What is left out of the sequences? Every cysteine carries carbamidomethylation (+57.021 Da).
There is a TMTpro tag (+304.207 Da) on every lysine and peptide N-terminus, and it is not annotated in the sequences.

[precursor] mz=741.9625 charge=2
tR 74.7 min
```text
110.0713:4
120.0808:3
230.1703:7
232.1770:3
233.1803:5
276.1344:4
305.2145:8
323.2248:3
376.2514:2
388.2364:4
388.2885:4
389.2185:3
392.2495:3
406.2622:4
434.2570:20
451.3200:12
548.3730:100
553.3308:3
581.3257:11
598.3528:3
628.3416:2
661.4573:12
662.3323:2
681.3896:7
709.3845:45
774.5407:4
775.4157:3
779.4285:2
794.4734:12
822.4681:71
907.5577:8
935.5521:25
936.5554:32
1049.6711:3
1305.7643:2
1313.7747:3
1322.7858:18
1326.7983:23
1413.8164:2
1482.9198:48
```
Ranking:
  EFQLIPK [99%]
Backbone bonds with an ion: 6 of 6
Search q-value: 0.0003
Stretches of unproven order: none
Matched peaks:
```text
110.0713:4 (unknown)
120.0808:3 (immonium F)
230.1703:7 (unknown)
232.1770:3 (unknown)
233.1803:5 (unknown)
276.1344:4 (internal-FQ)
305.2145:8 (tag ion)
323.2248:3 (unknown)
376.2514:2 (unknown)
388.2364:4 (unknown)
388.2885:4 (unknown)
389.2185:3 (internal-FQL)
392.2495:3 (unknown)
406.2622:4 (a1)
434.2570:20 (b1)
451.3200:12 (y1)
548.3730:100 (y2)
553.3308:3 (a2)
581.3257:11 (b2)
598.3528:3 (unknown)
628.3416:2 (unknown)
661.4573:12 (y3)
662.3323:2 (unknown)
681.3896:7 (a3)
709.3845:45 (b3)
774.5407:4 (y4)
775.4157:3 (unknown)
779.4285:2 (unknown)
794.4734:12 (a4)
822.4681:71 (b4)
907.5577:8 (a5)
935.5521:25 (b5)
936.5554:32 (unknown)
1049.6711:3 (y6)
1305.7643:2 (unknown)
1313.7747:3 (unknown)
1322.7858:18 (unknown)
1326.7983:23 (unknown)
1413.8164:2 (unknown)
1482.9198:48 (precursor)
```

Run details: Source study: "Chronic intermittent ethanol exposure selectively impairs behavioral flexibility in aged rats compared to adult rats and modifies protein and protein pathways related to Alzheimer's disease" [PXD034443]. The material is from Rattus norvegicus. Recorded for this sample: material: hippocampus; time: aged (70 weeks old at start); tmt mix: ethanol gavage and water gavage rats; fraction: 12. The proteins had been digested by trypsin. The data come from Q Exactive HF.